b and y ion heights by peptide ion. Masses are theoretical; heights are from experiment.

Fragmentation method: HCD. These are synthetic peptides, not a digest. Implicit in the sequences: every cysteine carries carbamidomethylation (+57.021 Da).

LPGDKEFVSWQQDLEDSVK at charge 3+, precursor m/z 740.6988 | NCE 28
147.113[30] (y1)
211.144[15] (b2)
268.166[6] (b3)
333.213[10] (y3)
448.240[18] (y4)
487.253[6] (b9^2+)
531.259[18] (y9^2+)
577.283[26] (y5)
580.293[18] (b10^2+)
624.299[7] (y10^2+)
640.330[7] (b6)
644.322[31] (b11^2+)
690.367[26] (y6)
765.865[10] (b13^2+)
787.398[10] (b7)
805.394[73] (y7)
886.467[24] (b8)
933.452[100] (y8)
944.442[8] (b16^2+)
973.499[48] (b9)
1005.476[19] (y17^2+)
1037.492[9] (b18^2+)
1054.003[11] (y18^2+)
1061.511[45] (y9)
1159.578[10] (b10)

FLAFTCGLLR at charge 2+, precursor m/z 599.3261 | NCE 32
175.119[8] (y1)
261.160[43] (b2)
288.203[3] (y2)
332.197[14] (b3)
360.197[2] (y6^2+)
433.731[2] (y7^2+)
458.309[7] (y4)
618.339[16] (y5)
719.387[37] (y6)
866.455[44] (y7)
937.492[100] (y8)
1050.576[5] (y9)

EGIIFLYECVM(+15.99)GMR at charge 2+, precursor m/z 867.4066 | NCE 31
175.119[17] (y1)
300.155[97] (b3)
413.239[16] (b4)
510.216[15] (y4)
560.308[18] (b5)
769.315[27] (y6)
898.358[54] (y7)
1061.421[100] (y8)
1174.505[75] (y9)
1321.574[68] (y10)

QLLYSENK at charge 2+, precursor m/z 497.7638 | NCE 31
147.113[18] (y1)
242.150[17] (b2)
261.156[54] (y2)
320.650[5] (y5^2+)
355.234[9] (b3)
377.193[2] (y6^2+)
390.198[11] (y3)
477.230[96] (y4)
640.294[100] (y5)
753.378[81] (y6)
848.415[3] (b7)
866.462[9] (y7)

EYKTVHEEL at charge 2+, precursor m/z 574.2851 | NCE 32
132.102[44] (y1)
261.145[11] (y2)
379.695[25] (b6^2+)
421.208[31] (b3)
428.232[24] (y7^2+)
444.217[16] (b7^2+)
508.738[37] (b8^2+)
509.764[15] (y8^2+)
527.246[100] (y4)
621.324[10] (b5)
626.314[22] (y5)
727.362[69] (y6)
758.383[25] (b6)
855.457[95] (y7)
1016.468[11] (b8)

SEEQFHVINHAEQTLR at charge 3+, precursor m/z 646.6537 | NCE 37
175.119[36] (y1)
217.082[86] (b2)
288.203[8] (y2)
346.124[19] (b3)
359.198[1] (y6^2+)
379.659[1] (b6^2+)
389.251[13] (y3)
427.728[29] (y7^2+)
474.183[9] (b4)
484.749[12] (y8^2+)
485.735[4] (b8^2+)
517.309[42] (y4)
541.291[8] (y9^2+)
590.825[17] (y10^2+)
621.251[7] (b5)
646.352[85] (y5)
646.805[2] (b11^2+)
659.355[24] (y11^2+)
711.326[1] (b12^2+)
717.389[100] (y6)
732.889[10] (y12^2+)
758.310[17] (b6)
775.355[1] (b13^2+)
796.918[1] (y13^2+)
854.448[35] (y7)
857.379[15] (b7)
861.440[6] (y14^2+)
925.961[1] (y15^2+)
968.491[47] (y8)
970.463[9] (b8)
1081.575[59] (y9)
1084.506[11] (b9)
1180.643[26] (y10)
1317.702[6] (y11)
1464.771[2] (y12)

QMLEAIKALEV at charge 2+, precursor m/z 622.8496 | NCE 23
118.086[64] (y1)
247.129[40] (y2)
260.106[73] (b2)
373.190[38] (b3)
559.345[71] (y5)
564.310[70] (b10^2+)
672.429[45] (y6)
686.354[41] (b6)
743.466[75] (y7)
872.509[68] (y8)
885.486[25] (b8)
985.593[100] (y9)
998.570[43] (b9)
1127.613[36] (b10)

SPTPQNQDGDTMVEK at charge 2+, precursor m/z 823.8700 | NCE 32
147.113[14] (y1)
185.092[22] (b2)
276.155[19] (y2)
286.140[14] (b3)
375.224[13] (y3)
506.264[5] (y4)
511.251[4] (b5)
607.312[16] (y5)
625.294[3] (b6)
632.777[2] (y11^2+)
681.304[100] (y12^2+)
722.339[2] (y6)
731.828[18] (y13^2+)
779.360[17] (y7)
780.354[7] (y14^2+)
868.380[3] (b8)
894.387[13] (y8)
1022.446[6] (y9)
1040.428[4] (b10)
1136.489[25] (y10)
1141.476[6] (b11)
1264.547[5] (y11)
1272.516[4] (b12)
1361.600[39] (y12)
1371.584[2] (b13)
1462.648[8] (y13)